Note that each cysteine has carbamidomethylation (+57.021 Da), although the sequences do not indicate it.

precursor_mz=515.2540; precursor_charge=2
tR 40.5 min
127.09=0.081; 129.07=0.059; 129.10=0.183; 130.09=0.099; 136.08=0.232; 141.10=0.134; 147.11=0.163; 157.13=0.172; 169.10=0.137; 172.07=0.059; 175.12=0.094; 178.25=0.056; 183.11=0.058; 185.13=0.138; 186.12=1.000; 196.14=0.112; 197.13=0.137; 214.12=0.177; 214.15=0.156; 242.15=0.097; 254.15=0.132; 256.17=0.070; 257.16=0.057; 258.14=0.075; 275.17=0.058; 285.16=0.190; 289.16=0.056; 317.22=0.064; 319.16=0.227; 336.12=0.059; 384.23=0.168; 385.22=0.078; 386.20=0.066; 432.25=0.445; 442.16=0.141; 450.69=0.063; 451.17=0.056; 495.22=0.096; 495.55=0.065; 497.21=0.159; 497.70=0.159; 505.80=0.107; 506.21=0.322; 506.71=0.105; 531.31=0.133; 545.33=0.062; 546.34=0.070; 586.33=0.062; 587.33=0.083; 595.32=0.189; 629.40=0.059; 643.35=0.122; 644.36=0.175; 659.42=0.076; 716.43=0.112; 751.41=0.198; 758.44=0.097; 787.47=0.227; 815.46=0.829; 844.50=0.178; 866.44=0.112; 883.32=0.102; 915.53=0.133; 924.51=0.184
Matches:
- YDGVSYGLR | 90%
Modified residues: none
Elemental formula: C46H68N12O15
Precursor mass error: +0.7 ppm
Share of listed intensity explained: 9%
Measured neutral mass: 1028.493 Da
Residues the ladder does not order: S5-L8
Matched peaks: immonium Y at 136.08 | y1 at 175.12 | b3 at 336.12 | y5 at 595.32 | y7 at 751.41 | y8 at 866.44

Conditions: Sample origin: Moorella thermoacetica ATCC 39073. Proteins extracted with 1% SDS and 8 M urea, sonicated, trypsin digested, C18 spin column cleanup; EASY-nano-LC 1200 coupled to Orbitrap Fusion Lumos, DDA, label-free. The sample: strain: ATCC 39073. Digested with trypsin. Acquisition details: instrument Orbitrap Fusion Lumos, fragmentation HCD.